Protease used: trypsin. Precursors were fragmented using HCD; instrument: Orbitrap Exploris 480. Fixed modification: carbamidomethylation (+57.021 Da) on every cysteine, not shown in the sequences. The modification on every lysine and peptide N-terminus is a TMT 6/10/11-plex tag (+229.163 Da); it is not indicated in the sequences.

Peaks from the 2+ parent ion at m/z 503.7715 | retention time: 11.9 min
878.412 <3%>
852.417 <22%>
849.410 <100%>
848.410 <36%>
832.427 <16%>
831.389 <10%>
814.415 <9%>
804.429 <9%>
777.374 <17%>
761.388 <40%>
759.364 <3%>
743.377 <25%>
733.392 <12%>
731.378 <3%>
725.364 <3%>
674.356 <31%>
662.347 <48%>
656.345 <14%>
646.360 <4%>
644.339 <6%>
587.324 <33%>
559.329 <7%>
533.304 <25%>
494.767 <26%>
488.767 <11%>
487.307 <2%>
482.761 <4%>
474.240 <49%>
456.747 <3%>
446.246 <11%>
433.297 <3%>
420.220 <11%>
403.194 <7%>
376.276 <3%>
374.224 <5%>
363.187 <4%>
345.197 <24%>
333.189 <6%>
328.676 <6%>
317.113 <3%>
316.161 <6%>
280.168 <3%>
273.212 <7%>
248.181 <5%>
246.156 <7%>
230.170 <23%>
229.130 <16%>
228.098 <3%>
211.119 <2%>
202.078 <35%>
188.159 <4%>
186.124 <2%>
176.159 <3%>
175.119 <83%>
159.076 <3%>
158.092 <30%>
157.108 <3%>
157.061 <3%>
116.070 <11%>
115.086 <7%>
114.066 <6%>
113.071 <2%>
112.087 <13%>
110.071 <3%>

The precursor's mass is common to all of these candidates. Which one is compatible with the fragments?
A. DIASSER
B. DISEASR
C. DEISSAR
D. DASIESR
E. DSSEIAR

It is C, DEISSAR.

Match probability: 99%
Peak identities:
112.087	imm R-NH3
157.108	y1-H2O
158.092	y1-NH3
159.076	int(SA)
175.119	y1
229.130	y2-NH3
230.170	cleaved tag
246.156	y2
316.161	y3-NH3
333.189	y3
345.197	b1
403.194	y4-NH3
420.220	y4
446.246	a2
474.240	b2
494.767	precursor-H2O++
533.304	y5
559.329	a3
587.324	b3
644.339	y6-H2O
646.360	a4
656.345	b4-H2O
662.347	y6
674.356	b4
733.392	a5
743.377	b5-H2O
761.388	b5
804.429	a6
814.415	b6-H2O
832.427	b6